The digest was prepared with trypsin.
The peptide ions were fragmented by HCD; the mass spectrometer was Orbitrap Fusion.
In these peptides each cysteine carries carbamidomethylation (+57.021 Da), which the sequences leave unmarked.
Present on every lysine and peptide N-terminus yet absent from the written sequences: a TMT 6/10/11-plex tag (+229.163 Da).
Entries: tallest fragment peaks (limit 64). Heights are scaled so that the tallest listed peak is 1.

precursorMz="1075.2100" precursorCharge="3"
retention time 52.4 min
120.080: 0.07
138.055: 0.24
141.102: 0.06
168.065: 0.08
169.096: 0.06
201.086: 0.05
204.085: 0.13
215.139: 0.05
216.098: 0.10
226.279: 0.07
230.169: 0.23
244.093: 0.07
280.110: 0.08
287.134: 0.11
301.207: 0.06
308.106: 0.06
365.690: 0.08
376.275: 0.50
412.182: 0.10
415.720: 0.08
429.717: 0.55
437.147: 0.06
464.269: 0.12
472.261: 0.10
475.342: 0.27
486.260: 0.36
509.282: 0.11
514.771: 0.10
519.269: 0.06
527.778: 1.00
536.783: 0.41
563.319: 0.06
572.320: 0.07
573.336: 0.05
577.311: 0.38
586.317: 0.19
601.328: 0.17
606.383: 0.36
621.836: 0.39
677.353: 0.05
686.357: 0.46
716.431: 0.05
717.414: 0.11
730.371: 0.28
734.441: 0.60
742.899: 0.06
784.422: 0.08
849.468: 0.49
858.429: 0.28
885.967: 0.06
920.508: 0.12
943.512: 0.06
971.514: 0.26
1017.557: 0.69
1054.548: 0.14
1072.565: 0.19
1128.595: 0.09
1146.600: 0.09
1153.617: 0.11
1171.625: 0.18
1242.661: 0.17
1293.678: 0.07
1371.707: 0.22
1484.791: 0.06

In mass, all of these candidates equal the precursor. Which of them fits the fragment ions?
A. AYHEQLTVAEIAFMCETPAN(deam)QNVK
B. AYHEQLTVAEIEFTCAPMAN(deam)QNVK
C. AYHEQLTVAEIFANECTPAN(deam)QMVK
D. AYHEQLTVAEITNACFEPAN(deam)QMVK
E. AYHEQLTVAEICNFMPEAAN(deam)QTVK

(D)
The number of matched b and y ions is 21 for A, 21 for B, 27 for C, 30 for D and 21 for E.

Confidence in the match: very high
Fragment assignments: 120.08 (immonium F), 141.10 (internal-PA-CO), 169.10 (internal-PA), 201.09 (internal-AE), 215.14 (internal-LT), 216.10 (internal-TN), 230.17 (tag ion), 244.09 (internal-N(deam)Q), 280.11 (internal-CF-CO), 287.13 (internal-TNA), 301.21 (b1), 308.11 (internal-CF), 365.69 (b4++), 376.28 (y1), 412.18 (internal-PAN(deam)Q), 429.72 (b5++), 437.15 (internal-CFE), 464.27 (b2), 475.34 (y2), 486.26 (b6++), 509.28 (y7++), 527.78 (b7-H2O++), 536.78 (b7++), 573.34 (a3), 577.31 (b8-H2O++), 586.32 (b8++), 601.33 (b3), 606.38 (y3), 621.84 (b9++), 677.35 (b10-H2O++), 686.36 (b10++), 716.43 (y4-H2O), 717.41 (y4-NH3), 730.37 (b4), 734.44 (y4), 742.90 (b11++), 784.42 (b12-H2O++), 849.47 (y5), 858.43 (b5), 885.97 (b14++), 920.51 (y6), 943.51 (a6), 971.51 (b6), 1017.56 (y7), 1054.55 (b7-H2O), 1072.57 (b7), 1128.60 (y8-H2O), 1146.60 (y8), 1153.62 (b8-H2O), 1171.63 (b8), 1242.66 (b9), 1293.68 (y9), 1371.71 (b10), 1484.79 (b11)